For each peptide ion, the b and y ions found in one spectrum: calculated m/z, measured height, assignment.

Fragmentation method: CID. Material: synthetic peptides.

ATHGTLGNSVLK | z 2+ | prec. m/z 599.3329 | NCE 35
173.0921=0.05 (b2)
260.1969=2.60 (y2)
309.1845=0.02 (y6++)
310.1510=5.03 (b3)
359.2653=0.65 (y3)
365.7265=0.35 (y7++)
367.1725=2.71 (b4)
416.2504=0.10 (y8++)
446.2973=1.70 (y4)
468.2201=3.53 (b5)
469.7382=4.71 (b10++)
513.2905=100.00 (y10++)
526.2802=0.35 (b11++)
560.3402=39.16 (y5)
563.8144=10.48 (y11++)
581.3042=20.08 (b6)
617.3617=14.15 (y6)
638.3256=1.15 (b7)
730.4457=12.70 (y7)
752.3686=1.33 (b8)
831.4935=10.22 (y8)
839.4006=1.32 (b9)
888.5149=37.48 (y9)
938.4690=3.86 (b10)
1025.5739=2.57 (y10)
1051.5531=5.69 (b11)
1126.6215=0.02 (y11)

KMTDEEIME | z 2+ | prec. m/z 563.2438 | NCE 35
260.1427=1.94 (b2)
279.1009=30.30 (y2)
303.1336=0.13 (b5++)
361.1904=2.83 (b3)
367.6549=4.80 (b6++)
392.1850=5.65 (y3)
424.1969=9.59 (b7++)
476.2173=8.25 (b4)
489.7172=60.25 (b8++)
521.2276=7.68 (y4)
605.2599=7.38 (b5)
650.2701=2.53 (y5)
734.3026=66.31 (b6)
765.2971=2.44 (y6)
847.3866=91.26 (b7)
866.3448=7.71 (y7)
978.4271=100.00 (b8)
997.3853=4.16 (y8)

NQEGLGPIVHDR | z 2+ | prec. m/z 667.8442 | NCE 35
243.1088=16.17 (b2)
290.1459=6.84 (y2)
372.1514=19.49 (b3)
397.2194=8.89 (y7++)
427.2048=31.98 (y3)
429.1729=10.79 (b4)
482.2722=5.90 (y9++)
523.2749=5.43 (b10++)
526.2732=25.00 (y4)
542.2569=11.57 (b5)
546.7935=16.74 (y10++)
599.2784=17.03 (b6)
610.8228=16.52 (y11++)
639.3573=13.72 (y5)
696.3311=1.93 (b7)
736.4100=46.17 (y6)
793.4315=100.00 (y7)
809.4152=4.10 (b8)
906.5156=13.61 (y8)
908.4836=7.78 (b9)
963.5370=50.83 (y9)
1045.5425=11.49 (b10)
1092.5796=37.48 (y10)
1160.5695=9.05 (b11)
1220.6382=0.20 (y11)

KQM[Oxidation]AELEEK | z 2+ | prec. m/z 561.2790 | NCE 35
257.1608=7.45 (b2)
276.1554=50.98 (y2)
302.6416=2.04 (b5++)
324.1660=1.63 (y5++)
359.1836=1.80 (b6++)
404.1962=6.31 (b3)
405.1980=3.85 (y3)
475.2333=14.31 (b4)
488.2262=19.09 (b8++)
497.2315=21.85 (y8++)
518.2820=34.11 (y4)
604.2759=12.50 (b5)
647.3246=9.28 (y5)
717.3600=26.10 (b6)
718.3618=22.53 (y6)
846.4026=100.00 (b7)
865.3972=34.52 (y7)
975.4452=36.28 (b8)
993.4557=67.38 (y8)

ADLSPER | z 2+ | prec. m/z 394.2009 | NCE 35
175.1190=11.21 (y1)
187.0713=29.79 (b2)
300.1554=37.65 (b3)
301.1689=46.36 (y5++)
304.1616=3.16 (y2)
358.6823=7.72 (y6++)
387.1874=68.41 (b4)
401.2143=100.00 (y3)
484.2402=1.12 (b5)
488.2463=83.84 (y4)
601.3304=72.51 (y5)
613.2828=3.85 (b6)
716.3574=1.58 (y6)

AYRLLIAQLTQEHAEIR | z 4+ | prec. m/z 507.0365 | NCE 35
175.1190=1.76 (y1)
196.1080=0.15 (b3++)
209.1187=0.53 (y5+++)
209.1264=0.53 (y3++)
235.1077=2.31 (b2)
244.6450=1.27 (y4++)
252.6501=0.80 (b4++)
288.2030=5.37 (y2)
309.1921=13.09 (b5++)
313.1745=3.13 (y5++)
365.7342=41.31 (b6++)
366.1964=41.31 (y9+++)
377.6957=5.48 (y6++)
391.2088=4.20 (b3)
401.2527=36.84 (b7++)
408.8826=32.93 (y10+++)
417.2456=3.46 (y3)
432.5616=82.57 (y11+++)
441.7250=12.29 (y7++)
465.2820=50.78 (b8++)
470.2563=27.98 (y12+++)
488.2827=20.30 (y4)
492.2489=91.70 (y8++)
513.2877=2.07 (b13+++)
521.8240=32.03 (b9++)
536.9667=1.71 (b14+++)
545.6457=3.17 (y14+++)
548.7909=86.72 (y9++)
572.3478=6.20 (b10++)
579.9810=1.60 (b15+++)
612.8202=100.00 (y10++)
617.3770=30.13 (b5)
617.6756=30.13 (b16+++)
625.3416=1.85 (y5)
636.3771=4.35 (b11++)
648.3387=72.31 (y11++)
652.0338=5.13 (y16+++)
700.8984=0.67 (b12++)
704.8808=16.44 (y12++)
730.4610=40.77 (b6)
754.3842=3.61 (y6)
761.4229=0.27 (y13++)
769.4279=0.89 (b13++)
801.4981=12.19 (b7)
869.4678=0.20 (b15++)
882.4428=0.85 (y7)
929.5567=10.53 (b8)
977.5471=0.26 (y16++)
983.4905=0.19 (y8)
1042.6407=0.21 (b9)

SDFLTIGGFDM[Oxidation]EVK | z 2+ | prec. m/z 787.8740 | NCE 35
246.1812=0.92 (y2)
350.1347=5.43 (b3)
375.2238=1.17 (y3)
421.1917=0.14 (y7++)
449.7024=0.50 (y8++)
463.2187=5.35 (b4)
506.2444=0.12 (y9++)
522.2592=3.98 (y4)
556.7682=0.85 (y10++)
564.2664=9.04 (b5)
613.3103=2.78 (y11++)
637.2861=9.02 (y5)
677.3505=19.80 (b6)
686.8445=23.16 (y12++)
734.3719=11.20 (b7)
744.3580=2.13 (y13++)
841.3760=34.47 (y7)
898.3975=100.00 (y8)
938.4618=4.54 (b9)
1011.4816=28.86 (y9)
1053.4888=3.14 (b10)
1112.5293=29.13 (y10)
1200.5242=1.88 (b11)
1225.6133=3.14 (y11)
1329.5668=3.73 (b12)
1372.6818=0.14 (y12)
1428.6351=13.22 (b13)

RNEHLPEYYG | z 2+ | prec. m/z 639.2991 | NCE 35
239.1026=4.47 (y2)
271.1513=1.07 (b2)
325.6721=1.73 (b5++)
374.1985=1.92 (b6++)
400.1939=4.09 (b3)
402.1660=6.56 (y3)
438.7198=22.50 (b7++)
504.2271=0.52 (y8++)
520.2514=67.68 (b8++)
531.2086=1.45 (y4)
537.2528=19.09 (b4)
601.7831=79.25 (b9++)
628.2613=77.29 (y5)
650.3369=100.00 (b5)
741.3454=9.95 (y6)
747.3896=2.35 (b6)
876.4323=13.01 (b7)
878.4043=2.96 (y7)
1007.4469=0.49 (y8)
1039.4956=13.42 (b8)
1121.4899=0.20 (y9)

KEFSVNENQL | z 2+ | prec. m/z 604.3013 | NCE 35
258.1448=2.55 (b2)
260.1605=5.38 (y2)
296.1605=0.11 (b5++)
374.2034=11.50 (y3)
405.2133=20.12 (b3)
417.7032=1.35 (b7++)
474.7247=14.25 (b8++)
492.2453=7.75 (b4)
503.2460=6.31 (y4)
538.7540=100.00 (b9++)
591.3137=67.63 (b5)
617.2889=30.59 (y5)
705.3566=15.94 (b6)
716.3574=6.45 (y6)
803.3893=13.88 (y7)
834.3992=23.72 (b7)
948.4421=14.21 (b8)
950.4578=5.62 (y8)
1076.5007=5.64 (b9)
1079.5004=0.42 (y9)

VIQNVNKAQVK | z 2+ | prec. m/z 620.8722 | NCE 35
213.1598=10.72 (b2)
246.1812=14.21 (y2)
287.1896=0.02 (y5++)
341.2183=10.36 (b3)
344.2110=0.76 (y6++)
374.2398=8.34 (y3)
393.7452=1.11 (y7++)
434.2560=2.95 (b8++)
445.2769=32.37 (y4)
450.7667=8.38 (y8++)
455.2613=11.99 (b4)
498.2853=18.82 (b9++)
514.7960=100.00 (y9++)
547.8195=3.31 (b10++)
554.3297=22.80 (b5)
571.3380=61.23 (y10++)
573.3719=13.22 (y5)
668.3726=4.50 (b6)
687.4148=68.02 (y6)
786.4832=27.59 (y7)
796.4676=4.32 (b7)
867.5047=14.56 (b8)
900.5261=69.24 (y8)
995.5632=28.71 (b9)
1028.5847=36.18 (y9)
1094.6317=24.35 (b10)
1141.6688=0.46 (y10)

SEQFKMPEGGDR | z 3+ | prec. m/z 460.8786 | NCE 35
174.0873=0.30 (y3++)
175.1190=2.59 (y1)
202.5981=1.04 (y4++)
217.0819=17.13 (b2)
267.1194=0.25 (y5++)
290.1459=0.90 (y2)
310.6556=0.48 (b5++)
315.6457=24.77 (y6++)
345.1405=4.66 (b3)
347.1674=2.12 (y3)
376.1758=3.52 (b6++)
381.1660=4.88 (y7++)
404.1888=15.69 (y4)
424.7022=2.73 (b7++)
445.2134=12.14 (y8++)
489.2235=6.49 (b8++)
492.2089=3.66 (b4)
517.7342=1.77 (b9++)
518.7477=23.46 (y9++)
533.2314=5.90 (y5)
546.2449=7.56 (b10++)
582.7770=100.00 (y10++)
603.7584=1.80 (b11++)
620.3038=3.08 (b5)
630.2842=8.73 (y6)
751.3444=8.35 (b6)
761.3246=2.45 (y7)
848.3971=0.06 (b7)
889.4196=0.17 (y8)
977.4397=0.08 (b8)

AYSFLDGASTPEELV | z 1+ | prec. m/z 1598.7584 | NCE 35
469.2082=4.04 (b4)
489.2555=0.61 (y4)
586.3083=52.88 (y5)
687.3560=35.25 (y6)
697.3192=5.04 (b6)
754.3406=5.98 (b7)
774.3880=15.53 (y7)
825.3777=70.31 (b8)
845.4251=4.38 (y8)
902.4465=33.74 (y9)
912.4098=10.18 (b9)
1013.4575=66.80 (b10)
1017.4735=15.80 (y10)
1130.5576=14.03 (y11)
1239.5529=10.89 (b12)
1277.6260=16.76 (y12)
1364.6580=18.92 (y13)
1368.5955=66.31 (b13)
1481.6794=100.00 (b14)

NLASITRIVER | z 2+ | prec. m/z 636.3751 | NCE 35
228.1343=22.61 (b2)
299.1714=14.00 (b3)
304.1616=5.18 (y2)
336.7112=1.81 (y5++)
378.7218=2.54 (b7++)
386.2034=8.00 (b4)
387.2350=2.99 (y6++)
403.2299=7.76 (y3)
435.2638=2.05 (b8++)
443.7771=4.42 (y7++)
487.2931=7.68 (y8++)
499.2875=2.65 (b5)
516.3140=20.30 (y4)
522.8116=17.36 (y9++)
549.3193=1.37 (b10++)
579.3537=7.31 (y10++)
600.3351=3.15 (b6)
672.4152=2.35 (y5)
756.4363=52.25 (b7)
773.4628=5.06 (y6)
869.5203=26.81 (b8)
886.5469=2.52 (y7)
968.5887=18.75 (b9)
973.5789=4.71 (y8)
1044.6160=4.88 (y9)
1097.6313=100.00 (b10)

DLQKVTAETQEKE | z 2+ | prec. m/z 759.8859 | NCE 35
229.1183=3.52 (b2)
276.1554=6.32 (y2)
343.1976=0.28 (b6++)
357.1768=10.93 (b3)
382.1771=0.66 (y6++)
405.1980=5.37 (y3)
443.2375=0.19 (b8++)
468.2195=2.41 (y8++)
485.2718=10.73 (b4)
493.7613=1.44 (b9++)
517.7537=0.95 (y9++)
533.2566=4.72 (y4)
557.7906=1.27 (b10++)
581.8011=8.06 (y10++)
584.3402=43.19 (b5)
622.3119=3.71 (b11++)
634.3043=33.69 (y5)
645.8304=9.35 (y11++)
685.3879=19.59 (b6)
686.3594=9.03 (b12++)
702.3724=44.73 (y12++)
763.3469=8.53 (y6)
834.3840=32.06 (y7)
885.4677=19.31 (b8)
935.4316=100.00 (y8)
986.5153=6.90 (b9)
1034.5000=67.77 (y9)
1114.5739=10.18 (b10)
1162.5950=28.12 (y10)
1243.6165=27.42 (b11)
1290.6536=1.98 (y11)
1371.7114=0.84 (b12)
1403.7377=0.01 (y12)